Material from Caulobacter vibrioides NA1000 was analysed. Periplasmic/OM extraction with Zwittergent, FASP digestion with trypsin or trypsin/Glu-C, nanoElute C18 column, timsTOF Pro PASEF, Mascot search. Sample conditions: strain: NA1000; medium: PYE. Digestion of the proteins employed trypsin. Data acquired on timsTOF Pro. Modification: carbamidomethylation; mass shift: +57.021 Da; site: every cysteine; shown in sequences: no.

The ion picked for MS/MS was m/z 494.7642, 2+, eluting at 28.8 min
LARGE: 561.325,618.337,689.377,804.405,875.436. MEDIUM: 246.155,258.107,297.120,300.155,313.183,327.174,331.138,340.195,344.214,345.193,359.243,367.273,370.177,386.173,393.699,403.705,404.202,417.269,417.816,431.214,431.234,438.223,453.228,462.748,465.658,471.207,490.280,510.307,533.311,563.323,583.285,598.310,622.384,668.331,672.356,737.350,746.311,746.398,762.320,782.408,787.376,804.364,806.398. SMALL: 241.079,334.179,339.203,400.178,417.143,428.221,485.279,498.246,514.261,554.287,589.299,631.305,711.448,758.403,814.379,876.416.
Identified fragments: 246.155 y2, 359.243 y3, 490.280 y4, 561.325 y5, 618.337 y6, 689.377 y7, 345.193 y7^2, 804.405 y8, 875.436 y9, 438.223 y9^2, 300.155 b3, 428.221 b5, 672.356 y7-17, 787.376 y8-17, 258.107 internal AN[Deamidated]A
Candidates:
1. LAN[Deamidated]AGAMLAR: near certain
PTMs: deamidation on N3
Precursor error: -3.3 ppm
Share of listed intensity explained: 56%
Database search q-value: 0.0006
Protein's organism: Caulobacter vibrioides
Order taken from the database: A9-R10